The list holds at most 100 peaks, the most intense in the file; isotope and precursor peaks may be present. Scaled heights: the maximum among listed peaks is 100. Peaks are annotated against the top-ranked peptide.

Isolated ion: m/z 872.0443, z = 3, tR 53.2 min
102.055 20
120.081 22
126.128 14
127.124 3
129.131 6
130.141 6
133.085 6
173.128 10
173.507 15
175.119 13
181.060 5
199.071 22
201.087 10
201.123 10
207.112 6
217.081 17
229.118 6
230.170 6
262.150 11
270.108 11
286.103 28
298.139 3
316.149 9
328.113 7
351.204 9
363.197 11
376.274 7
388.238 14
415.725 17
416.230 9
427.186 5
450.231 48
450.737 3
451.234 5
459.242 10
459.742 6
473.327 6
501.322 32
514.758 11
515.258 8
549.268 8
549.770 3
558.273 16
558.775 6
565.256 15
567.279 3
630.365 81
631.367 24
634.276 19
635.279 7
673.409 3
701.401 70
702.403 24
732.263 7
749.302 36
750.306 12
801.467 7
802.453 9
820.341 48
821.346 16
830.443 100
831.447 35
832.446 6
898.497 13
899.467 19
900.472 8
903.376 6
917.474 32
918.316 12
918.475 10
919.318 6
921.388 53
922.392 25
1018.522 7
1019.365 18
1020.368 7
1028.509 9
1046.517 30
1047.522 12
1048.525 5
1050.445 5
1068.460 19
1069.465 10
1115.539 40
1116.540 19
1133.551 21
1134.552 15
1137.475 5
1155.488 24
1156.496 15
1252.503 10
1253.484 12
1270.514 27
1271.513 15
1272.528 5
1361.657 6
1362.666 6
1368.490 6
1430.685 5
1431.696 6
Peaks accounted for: 175.119 = y1, 262.150 = y2, 363.197 = y3, 450.231 = y4, 565.256 = y5, 918.316 = y8, 1019.365 = y9, 1368.490 = y12, 388.238 = b2, 501.322 = b3, 630.365 = b4, 701.401 = b5, 830.443 = b6, 917.474 = b7, 1046.517 = b8, 1133.551 = b9, 1361.657 = b11, 634.276 = y6-98, 749.302 = y7-98, 820.341 = y8-98, 921.388 = y9-98, 1068.460 = y10-98, 1155.488 = y11-98, 1270.514 = y12-98, 899.467 = b7-18, 1028.509 = b8-18, 1115.539 = b9-18, 1430.685 = b12-18, 473.327 = a3, 673.409 = a5, 802.453 = a6, 1018.522 = a8, 173.128 = internal SL-28, 199.071 = internal ES-18, 201.087 = internal EA, 201.123 = internal SL, 217.081 = internal ES, 229.118 = internal LD, 298.139 = internal SLD-18, 316.149 = internal SLD, 102.055 = Imm-E, 120.081 = Imm-F, 230.170 = tag ion, 126.128 = reporter ion, 127.124 = reporter ion, 129.131 = reporter ion, 130.141 = reporter ion, 451.234 = y4 isotope, 631.367 = b4 isotope, 635.279 = y6-98 isotope, 702.403 = b5 isotope, 750.306 = y7-98 isotope, 821.346 = y8-98 isotope, 831.447 = b6 isotope, 832.446 = b6 2nd isotope, 900.472 = b7-18 isotope, 918.475 = b7 isotope, 919.318 = y8 isotope, 922.392 = y9-98 isotope, 1020.368 = y9 isotope, 1047.522 = b8 isotope, 1048.525 = b8 2nd isotope, 1069.465 = y10-98 isotope, 1116.540 = b9-18 isotope, 1134.552 = b9 isotope, 1156.496 = y11-98 isotope, 1271.513 = y12-98 isotope, 1272.528 = y12-98 2nd isotope, 1362.666 = b11 isotope, 1431.696 = b12-18 isotope
Peptide candidates:
1. (tmt)-SALEAESESLDSFTADS(ph)DSTSR, probability 99%
PTMs: a TMT 6/10/11-plex tag on the N-terminus and phosphorylation on S17; Molecular formula: C100[13C]4H166N26[15N]O49P; Calculated mass: 2613.1170 Da; Bond coverage: 17 of 21; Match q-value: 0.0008; Organism: Homo sapiens; Observed mass: 2613.111 Da

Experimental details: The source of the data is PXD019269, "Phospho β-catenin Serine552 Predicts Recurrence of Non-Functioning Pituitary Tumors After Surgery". The biological source of the sample is Homo sapiens. The sample: material: pituitary tumour tissue; clinical group: non-functioning pituitary tumour; extract: TiO2 phosphopeptide enrichment; tmt channels: non-invasive/non-recurrent (126), invasive (127, 129), recurrent (130); fraction: bRPLC fraction 2. Proteins were digested with trypsin. Fragment spectra were generated by HCD and measured on LTQ Orbitrap.